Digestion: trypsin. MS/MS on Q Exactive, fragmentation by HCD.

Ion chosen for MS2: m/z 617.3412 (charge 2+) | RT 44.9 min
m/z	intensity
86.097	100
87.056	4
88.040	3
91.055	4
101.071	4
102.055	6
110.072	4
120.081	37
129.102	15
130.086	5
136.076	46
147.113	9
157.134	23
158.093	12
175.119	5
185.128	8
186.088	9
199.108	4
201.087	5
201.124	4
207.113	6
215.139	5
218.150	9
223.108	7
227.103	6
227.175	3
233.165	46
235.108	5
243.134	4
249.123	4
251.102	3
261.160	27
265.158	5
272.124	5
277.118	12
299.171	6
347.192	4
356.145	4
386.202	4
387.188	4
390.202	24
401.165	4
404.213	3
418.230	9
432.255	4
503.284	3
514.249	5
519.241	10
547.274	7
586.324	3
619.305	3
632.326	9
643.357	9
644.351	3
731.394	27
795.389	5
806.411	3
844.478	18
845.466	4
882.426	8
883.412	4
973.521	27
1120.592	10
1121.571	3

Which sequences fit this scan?
IFEILAEAEAK
Probability correct: 99%

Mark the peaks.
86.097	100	immonium L/I
87.056	4	unassigned
88.040	3	unassigned
91.055	4	unassigned
101.071	4	unassigned
102.055	6	immonium E
110.072	4	unassigned
120.081	37	immonium F
129.102	15	y1-H2O
130.086	5	y1-NH3
136.076	46	unassigned
147.113	9	y1
157.134	23	int(LA-CO)
158.093	12	unassigned
175.119	5	unassigned
185.128	8	int(LA)
186.088	9	unassigned
199.108	4	unassigned
201.087	5	int(AE)
201.124	4	y2-NH3
207.113	6	unassigned
215.139	5	int(EI-CO)
218.150	9	y2
223.108	7	unassigned
227.103	6	unassigned
227.175	3	int(IL)
233.165	46	a2
235.108	5	unassigned
243.134	4	int(EI)
249.123	4	int(FE-CO)
251.102	3	unassigned
261.160	27	b2
265.158	5	unassigned
272.124	5	int(AEA)
277.118	12	int(FE)
299.171	6	unassigned
347.192	4	y3
356.145	4	unassigned
386.202	4	unassigned
387.188	4	unassigned
390.202	24	b3
401.165	4	int(AEAE)
404.213	3	unassigned
418.230	9	y4
432.255	4	unassigned
503.284	3	b4
514.249	5	unassigned
519.241	10	unassigned
547.274	7	y5
586.324	3	unassigned
619.305	3	unassigned
632.326	9	unassigned
643.357	9	unassigned
644.351	3	unassigned
731.394	27	y7
795.389	5	unassigned
806.411	3	unassigned
844.478	18	y8
845.466	4	unassigned
882.426	8	unassigned
883.412	4	unassigned
973.521	27	y9
1120.592	10	y10
1121.571	3	unassigned

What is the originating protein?
Pyridinium-3,5-bisthiocarboxylic acid mononucleotide nickel insertion protein (larC, B0MEE6, Anaerostipes caccae), residues 126 to 136.

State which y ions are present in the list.
y1, y2, y3, y4, y5, y7, y8, y9 and y10.